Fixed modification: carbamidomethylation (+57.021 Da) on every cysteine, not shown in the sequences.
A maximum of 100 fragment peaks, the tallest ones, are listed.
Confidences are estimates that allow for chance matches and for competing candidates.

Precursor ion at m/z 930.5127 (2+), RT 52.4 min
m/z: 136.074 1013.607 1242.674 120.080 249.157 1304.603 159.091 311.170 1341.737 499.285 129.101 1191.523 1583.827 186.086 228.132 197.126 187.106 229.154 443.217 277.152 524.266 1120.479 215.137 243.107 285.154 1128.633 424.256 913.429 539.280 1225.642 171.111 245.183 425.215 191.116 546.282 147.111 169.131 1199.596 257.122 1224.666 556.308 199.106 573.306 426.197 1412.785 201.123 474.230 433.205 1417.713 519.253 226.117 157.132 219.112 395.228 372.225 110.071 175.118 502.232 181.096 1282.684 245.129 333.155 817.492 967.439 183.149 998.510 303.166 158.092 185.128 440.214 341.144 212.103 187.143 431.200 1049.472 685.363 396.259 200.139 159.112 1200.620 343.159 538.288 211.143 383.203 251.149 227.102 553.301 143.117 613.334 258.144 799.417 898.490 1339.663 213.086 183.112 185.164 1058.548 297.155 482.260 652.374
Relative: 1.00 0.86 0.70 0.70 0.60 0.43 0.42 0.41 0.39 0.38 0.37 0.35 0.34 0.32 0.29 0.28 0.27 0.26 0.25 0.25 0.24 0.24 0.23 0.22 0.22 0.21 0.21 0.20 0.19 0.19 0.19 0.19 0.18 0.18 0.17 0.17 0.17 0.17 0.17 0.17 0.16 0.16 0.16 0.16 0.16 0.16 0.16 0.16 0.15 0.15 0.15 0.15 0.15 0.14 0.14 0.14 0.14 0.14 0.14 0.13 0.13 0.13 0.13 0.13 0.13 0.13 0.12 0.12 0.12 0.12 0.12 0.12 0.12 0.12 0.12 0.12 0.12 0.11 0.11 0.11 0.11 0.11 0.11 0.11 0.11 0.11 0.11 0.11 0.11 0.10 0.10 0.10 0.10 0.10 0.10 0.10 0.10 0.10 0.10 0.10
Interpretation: YLGNAVNDPVRPFTAIL [0.90]
Precursor mass error: +9.0 ppm | Intensity explained: 37% | Bond coverage: 9 of 16 | Measured neutral mass: 1859.011 Da | Cleavage: one end was not made by the enzyme | Stretches of unproven order: Y1-L2, G3-N4, P9-V10, P12-A15
Marked peaks:
* 136.074 = imm Y
* 1013.607 = y9
* 1242.674 = y11
* 120.080 = imm F
* 249.157 = a2
* 1341.737 = y12
* 1583.827 = y15
* 277.152 = b2
* 243.107 = int(GNA)
* 285.154 = int(LGN)
* 1128.633 = y10
* 1225.642 = y11-NH3
* 245.183 = y2
* 1199.596 = b11
* 1224.666 = y11-H2O
* 556.308 = y10-NH3++
* 426.197 = int(VNDP)
* 1412.785 = y13
* 519.253 = b5
* 502.232 = b5-NH3
* 817.492 = y7
* 431.200 = b4-NH3
* 613.334 = y11-NH3++
* 799.417 = b15-H2O++

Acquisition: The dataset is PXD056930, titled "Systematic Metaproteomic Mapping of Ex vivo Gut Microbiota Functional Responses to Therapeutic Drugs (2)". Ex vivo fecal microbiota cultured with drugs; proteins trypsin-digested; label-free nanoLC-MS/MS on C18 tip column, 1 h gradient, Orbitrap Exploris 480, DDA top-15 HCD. Digested with trypsin. How were the spectra acquired? On Orbitrap Exploris 480, using HCD.